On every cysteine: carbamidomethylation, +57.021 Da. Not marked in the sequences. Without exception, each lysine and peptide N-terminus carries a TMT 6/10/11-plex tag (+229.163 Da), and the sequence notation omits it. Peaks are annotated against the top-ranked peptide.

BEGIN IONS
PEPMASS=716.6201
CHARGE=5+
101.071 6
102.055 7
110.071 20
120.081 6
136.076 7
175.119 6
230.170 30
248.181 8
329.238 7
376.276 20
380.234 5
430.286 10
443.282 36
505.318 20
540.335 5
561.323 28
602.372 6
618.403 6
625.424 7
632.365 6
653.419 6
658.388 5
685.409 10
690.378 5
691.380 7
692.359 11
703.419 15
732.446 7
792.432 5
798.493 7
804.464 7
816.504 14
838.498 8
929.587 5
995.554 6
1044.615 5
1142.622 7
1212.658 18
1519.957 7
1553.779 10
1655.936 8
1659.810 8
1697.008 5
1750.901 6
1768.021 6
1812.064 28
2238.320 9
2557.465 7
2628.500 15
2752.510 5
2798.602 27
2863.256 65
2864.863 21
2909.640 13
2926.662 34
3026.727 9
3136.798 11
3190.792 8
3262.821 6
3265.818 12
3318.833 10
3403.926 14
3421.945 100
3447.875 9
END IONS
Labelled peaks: y(1)+ +K at 376.276 | y(6)+ at 1519.957 | y(8)+ +YE at 1812.064 | y(12)+ at 2557.465 | y(13)+ +A at 2628.500 | y(15)+ +GL at 2798.602 | y(16)+ +Q at 2926.662 | y(18)+ +PI at 3136.798 | b(1)+ +V at 329.238 | b(2)+ +N at 443.282 | b(3)+ +P at 540.335 | b(4)+ +I at 653.419 | b(6)+ +QG at 838.498 | b(12)+ at 1768.021 | y(16)-NH3+ at 2909.640 | a(4)+ at 625.424 | imm. Q at 101.071 | imm. E at 102.055 | imm. Y at 136.076 | cleaved tag at 230.170
Putative IDs:
- VNPIQGLASKWDYEKNEWKK	0.99
Mods: only the fixed ones; Calculated mass: 3578.0635 Da; Intensity explained: 34%; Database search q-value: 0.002; From protein: Cytochrome c oxidase subunit 4 isoform 1, mitochondrial (COX4I1, P13073); Location: 150-169; Species: Homo sapiens; Order taken from the database: S9-D12, Y13-E14, K15-K19

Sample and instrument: Organism: Homo sapiens. Conditions of this sample: material: esophageal biopsy; multiplexed: Barrett's esophagus, paired adjacent normal and non-Barrett's control biopsies. Proteins were subjected to digestion with trypsin. Instrument = Q Exactive HF-X. Fragments with a clear isotope pattern were recalculated as singly charged ions.